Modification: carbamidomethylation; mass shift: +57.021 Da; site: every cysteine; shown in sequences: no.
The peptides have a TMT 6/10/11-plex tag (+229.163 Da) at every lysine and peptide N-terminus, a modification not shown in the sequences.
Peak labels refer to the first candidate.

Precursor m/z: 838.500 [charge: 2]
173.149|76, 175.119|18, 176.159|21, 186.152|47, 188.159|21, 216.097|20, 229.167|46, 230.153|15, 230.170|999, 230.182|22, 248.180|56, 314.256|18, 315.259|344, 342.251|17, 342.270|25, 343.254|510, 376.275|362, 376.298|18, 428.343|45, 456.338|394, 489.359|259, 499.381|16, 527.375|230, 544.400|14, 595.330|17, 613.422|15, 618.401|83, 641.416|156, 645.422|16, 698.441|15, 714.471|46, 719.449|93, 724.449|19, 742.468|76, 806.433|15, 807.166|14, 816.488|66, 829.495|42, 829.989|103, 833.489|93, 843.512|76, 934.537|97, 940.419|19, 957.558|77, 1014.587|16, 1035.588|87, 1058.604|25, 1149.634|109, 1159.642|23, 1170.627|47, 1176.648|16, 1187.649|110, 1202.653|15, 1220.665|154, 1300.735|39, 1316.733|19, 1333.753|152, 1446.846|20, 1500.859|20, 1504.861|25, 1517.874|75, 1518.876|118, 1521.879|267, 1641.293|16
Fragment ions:
  376.275 y1 +K
  489.359 y2 +L
  618.401 y3 +E
  719.449 y4 +T
  833.489 y5 +N
  934.537 y6 +T
  1035.588 y7 +T
  1149.634 y8 +N
  1220.665 y9 +A
  1333.753 y10 +L
  343.254 b1 +I
  456.338 b2 +L
  527.375 b3 +A
  641.416 b4 +N
  742.468 b5 +T
  843.512 b6 +T
  957.558 b7 +N
  1058.604 b8 +T
  1187.649 b9 +E
  1300.735 b10 +L
  1202.653 y9-H2O
  1316.733 y10-NH3
  724.449 b5-H2O
  1170.627 b9-NH3
  315.259 a1
  428.343 a2
  499.381 a3
  613.422 a4
  714.471 a5
  829.495 precursor-H2O²⁺
  829.989 precursor-NH3²⁺
  216.097 internal NT
  230.170 cleaved tag
Hits:
- ILANTTNTELK [0.99]
Mods: only the fixed ones | Formula: C68[13C]8H132N16[15N]2O23 | Intensity explained: 81% | Backbone bonds with an ion: 10 of 10 | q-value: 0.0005 | Observed mass: 1674.985 Da | Specificity: one end was not made by the enzyme | Stretches of unproven order: none

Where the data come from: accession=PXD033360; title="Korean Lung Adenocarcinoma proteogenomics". The sample analysed here came from Homo sapiens. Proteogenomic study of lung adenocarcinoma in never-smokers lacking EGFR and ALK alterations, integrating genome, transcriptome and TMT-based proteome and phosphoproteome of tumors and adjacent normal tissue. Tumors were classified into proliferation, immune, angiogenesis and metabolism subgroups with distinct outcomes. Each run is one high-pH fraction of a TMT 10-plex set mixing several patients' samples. For digestion, trypsin was used. Instrument: Q Exactive, HCD.